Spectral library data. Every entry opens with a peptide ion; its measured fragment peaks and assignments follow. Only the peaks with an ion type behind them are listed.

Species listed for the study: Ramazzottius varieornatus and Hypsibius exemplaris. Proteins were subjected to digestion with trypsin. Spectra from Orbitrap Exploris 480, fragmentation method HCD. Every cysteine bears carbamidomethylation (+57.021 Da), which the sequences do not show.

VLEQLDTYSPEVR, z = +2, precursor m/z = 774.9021
185.165 31 a2
213.160 40 b2
243.133 12 int. LE
274.187 17 y2
342.204 17 b3
371.190 9 int. LEQ
500.279 21 y4
587.317 35 y5
750.380 31 y6
851.420 41 y7
966.455 100 y8
1079.549 64 y9
1207.607 27 y10
1336.641 27 y11
Probability: 0.99

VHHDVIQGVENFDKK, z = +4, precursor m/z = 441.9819
157.097 10 int. GV
186.087 8 int. QG
237.135 16 b2
242.149 5 int. IQ
244.093 8 int. EN
244.130 9 int. DK
245.114 22 b4++
253.093 25 int. HD
257.198 8 y2-H2O
275.125 9 int. HH
275.208 51 y2
285.156 8 int. QGV
294.649 23 b5++
326.176 6 y5++
351.189 13 b6++
352.161 18 int. HDV
374.193 13 b3
381.692 11 y6-H2O++
390.154 8 int. HHD
390.236 14 y3
415.219 16 b7++
435.220 5 b8-NH3++
435.721 5 b8-NH3++ M+1
440.234 6 y7++
443.730 23 b8++
465.244 6 int. HDVI
468.743 19 y8++
489.222 97 b4
523.767 27 y9-H2O++
524.262 52 y9-NH3++
532.774 9 y9++
537.303 22 y4
560.295 21 a5
588.289 100 b5
634.317 10 y5-NH3
651.348 38 y5
701.381 21 b6
762.380 15 y6-H2O
763.369 17 y6-NH3
780.390 44 y6
879.456 6 y7
886.451 11 b8
936.480 21 y8
Probability: 0.99

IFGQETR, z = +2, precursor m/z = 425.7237
101.071 2 immonium Q
120.081 48 immonium F
158.092 2 y1-NH3
175.119 9 y1
186.088 2 int. GQ
205.099 2 int. FG
233.165 46 a2
243.147 4 b2-H2O
259.141 2 y2-NH3
261.160 8 b2
276.167 11 y2
318.184 1 b3
333.157 2 int. FGQ
369.185 4 y6++
405.210 5 y3
533.270 4 y4
573.267 4 y5-NH3
590.290 100 y5
720.333 3 y6-NH3
737.358 70 y6
Probability: 0.99